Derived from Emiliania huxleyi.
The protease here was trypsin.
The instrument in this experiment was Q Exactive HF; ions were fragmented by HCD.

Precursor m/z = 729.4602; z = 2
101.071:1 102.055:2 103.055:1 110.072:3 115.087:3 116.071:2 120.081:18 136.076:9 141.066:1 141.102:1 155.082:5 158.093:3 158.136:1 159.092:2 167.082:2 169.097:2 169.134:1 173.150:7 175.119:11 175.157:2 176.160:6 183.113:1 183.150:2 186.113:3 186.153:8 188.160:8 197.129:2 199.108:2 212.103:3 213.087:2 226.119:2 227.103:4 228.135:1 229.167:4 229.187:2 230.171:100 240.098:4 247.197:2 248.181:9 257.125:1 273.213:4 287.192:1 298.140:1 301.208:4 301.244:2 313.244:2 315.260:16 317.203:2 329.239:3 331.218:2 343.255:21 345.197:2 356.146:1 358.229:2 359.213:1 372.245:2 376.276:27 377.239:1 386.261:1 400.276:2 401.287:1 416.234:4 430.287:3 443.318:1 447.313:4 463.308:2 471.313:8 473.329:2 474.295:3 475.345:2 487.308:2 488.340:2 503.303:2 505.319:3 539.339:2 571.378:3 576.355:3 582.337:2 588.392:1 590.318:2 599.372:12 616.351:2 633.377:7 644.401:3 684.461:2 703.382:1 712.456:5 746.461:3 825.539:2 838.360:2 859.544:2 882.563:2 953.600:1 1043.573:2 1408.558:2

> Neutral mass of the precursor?
1456.906 Da, calculated as (m/z − 1.00728) × 2.

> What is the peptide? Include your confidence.
[TMT6plex]-IQQLLGAEK[TMT6plex] [very high, 99%]

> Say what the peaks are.
230.171 -> intact tag, 376.276 -> y1, 343.255 -> b1, 315.260 -> a1, 599.372 -> b3, 471.313 -> b2, 633.377 -> y4, 712.456 -> b4, 746.461 -> y5, 571.378 -> a3, 576.355 -> y3, 505.319 -> y2, 882.563 -> b6, 825.539 -> b5, 616.351 -> y4-NH3, 684.461 -> a4, 102.055 -> imm E, 487.308 -> y2-H2O, 859.544 -> y6, 953.600 -> b7, 101.071 -> imm Q, 443.318 -> a2

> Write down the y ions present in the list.
y1, y2, y3, y4, y5 and y6.

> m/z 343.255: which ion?
m/z 343.255 is identified as b1, representing the first residue (I), charge 1+.

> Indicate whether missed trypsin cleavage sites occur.
Missed cleavages: none.